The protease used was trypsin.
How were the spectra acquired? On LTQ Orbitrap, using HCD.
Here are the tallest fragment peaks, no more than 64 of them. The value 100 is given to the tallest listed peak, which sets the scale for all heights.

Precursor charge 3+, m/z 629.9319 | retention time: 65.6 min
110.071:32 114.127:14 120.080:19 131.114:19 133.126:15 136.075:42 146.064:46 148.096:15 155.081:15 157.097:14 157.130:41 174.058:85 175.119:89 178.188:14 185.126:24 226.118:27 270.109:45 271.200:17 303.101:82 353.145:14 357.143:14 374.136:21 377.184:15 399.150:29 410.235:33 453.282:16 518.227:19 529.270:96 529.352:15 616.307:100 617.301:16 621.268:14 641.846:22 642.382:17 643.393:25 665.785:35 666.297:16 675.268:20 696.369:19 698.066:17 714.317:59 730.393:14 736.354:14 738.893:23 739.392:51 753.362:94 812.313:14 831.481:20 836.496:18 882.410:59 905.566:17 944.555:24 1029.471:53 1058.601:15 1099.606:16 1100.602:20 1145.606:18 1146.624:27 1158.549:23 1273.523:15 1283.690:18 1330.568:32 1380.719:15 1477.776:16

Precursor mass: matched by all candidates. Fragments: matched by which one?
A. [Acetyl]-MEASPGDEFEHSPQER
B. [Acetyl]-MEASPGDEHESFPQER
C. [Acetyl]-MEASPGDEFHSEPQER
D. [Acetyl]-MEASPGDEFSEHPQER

A

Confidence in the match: very strong
Annotation: 110.071 [H immonium] | 120.080 [F immonium] | 146.064 [a1] | 155.081 [internal PG] | 174.058 [b1] | 175.119 [y1] | 226.118 [internal PQ] | 270.109 [internal PGD] | 303.101 [b2] | 357.143 [internal SPGD] | 374.136 [b3] | 377.184 [y6++] | 399.150 [internal PGDE] | 529.270 [y4] | 616.307 [y5] | 665.785 [y11++] | 714.317 [y12++] | 753.362 [y6] | 882.410 [y7] | 1029.471 [y8] | 1273.523 [y10] | 1330.568 [y11]